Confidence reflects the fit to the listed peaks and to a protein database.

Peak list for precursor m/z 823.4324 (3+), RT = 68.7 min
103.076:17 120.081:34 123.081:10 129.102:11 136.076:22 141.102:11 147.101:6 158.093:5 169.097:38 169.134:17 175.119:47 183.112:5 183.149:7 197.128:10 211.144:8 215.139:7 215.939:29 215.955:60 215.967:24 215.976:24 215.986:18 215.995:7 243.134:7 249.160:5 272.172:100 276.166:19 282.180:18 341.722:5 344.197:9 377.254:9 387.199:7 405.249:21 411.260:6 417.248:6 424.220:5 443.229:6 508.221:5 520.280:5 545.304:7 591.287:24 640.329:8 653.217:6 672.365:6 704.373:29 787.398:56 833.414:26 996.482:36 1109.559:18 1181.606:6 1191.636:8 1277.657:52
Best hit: DPSLLNFPPPLPALYELWETR - 0.99
Calculated mass: 2467.2787 Da
Precursor error: -1.4 ppm
Explained intensity: 55%
Cleavages seen: 10 of 20
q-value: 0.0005
Taxon: Homo sapiens
Stretches of unproven order: D1-N6, P8-L11, P12-A13, W18-E19
Identified fragments:
- 120.08: imm. F
- 136.08: imm. Y
- 141.10: internal PA-28
- 158.09: y1-17
- 169.10: internal PA
- 175.12: y1
- 183.15: internal PL-28
- 211.14: internal PL
- 215.14: internal EL-28
- 243.13: internal EL
- 276.17: y2
- 282.18: internal LPA
- 387.20: y3-18
- 405.25: internal PPPL
- 411.26: internal PSLL
- 591.29: y4
- 640.33: b6
- 704.37: y5
- 787.40: b7
- 833.41: y6
- 996.48: y7
- 1109.56: y8
- 1191.64: b11
- 1277.66: y10

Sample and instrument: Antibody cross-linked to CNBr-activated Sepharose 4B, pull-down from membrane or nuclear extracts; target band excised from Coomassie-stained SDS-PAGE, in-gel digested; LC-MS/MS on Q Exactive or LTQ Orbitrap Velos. Sample details: material: SDS-PAGE gel band of immunoprecipitate; treatment: immunoprecipitation with monoclonal antibody; extract: antibody pull-down, in-gel digest. The protease here was trypsin. The experiment used HCD for fragmentation.